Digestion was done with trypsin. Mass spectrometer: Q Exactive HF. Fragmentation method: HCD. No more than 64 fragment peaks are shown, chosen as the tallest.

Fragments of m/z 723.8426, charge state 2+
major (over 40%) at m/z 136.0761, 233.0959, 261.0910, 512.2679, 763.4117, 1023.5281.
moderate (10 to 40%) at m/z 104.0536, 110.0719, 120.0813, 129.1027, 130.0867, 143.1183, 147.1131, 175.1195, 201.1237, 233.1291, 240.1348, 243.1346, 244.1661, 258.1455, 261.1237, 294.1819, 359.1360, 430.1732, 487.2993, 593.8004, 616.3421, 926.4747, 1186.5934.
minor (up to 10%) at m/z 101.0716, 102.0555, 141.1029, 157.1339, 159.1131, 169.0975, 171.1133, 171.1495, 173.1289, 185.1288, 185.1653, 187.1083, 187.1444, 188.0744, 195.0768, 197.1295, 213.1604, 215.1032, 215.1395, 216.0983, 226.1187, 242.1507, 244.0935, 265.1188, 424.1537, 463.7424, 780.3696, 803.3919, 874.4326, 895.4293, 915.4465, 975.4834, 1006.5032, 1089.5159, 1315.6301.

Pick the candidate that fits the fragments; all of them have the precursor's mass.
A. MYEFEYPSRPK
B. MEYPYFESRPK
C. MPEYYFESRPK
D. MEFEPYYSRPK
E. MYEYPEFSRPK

B (MEYPYFESRPK).

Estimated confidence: 99%
Annotated peaks:
m/z 1023.5281: y8
m/z 261.0910: b2
m/z 136.0761: Y immonium
m/z 512.2679: y8(2+)
m/z 763.4117: y6
m/z 233.0959: a2
m/z 926.4747: y7
m/z 233.1291: int. YP-CO
m/z 129.1027: y1-H2O
m/z 147.1131: y1
m/z 616.3421: y5
m/z 593.8004: y9(2+)
m/z 261.1237: int. YP
m/z 120.0813: F immonium
m/z 1186.5934: y9
m/z 487.2993: y4
m/z 104.0536: M immonium
m/z 244.1661: y2
m/z 130.0867: y1-NH3
m/z 424.1537: b3
m/z 780.3696: int. PYFESR
m/z 1006.5032: y8-NH3
m/z 102.0555: E immonium
m/z 463.7424: y7(2+)
m/z 1315.6301: y10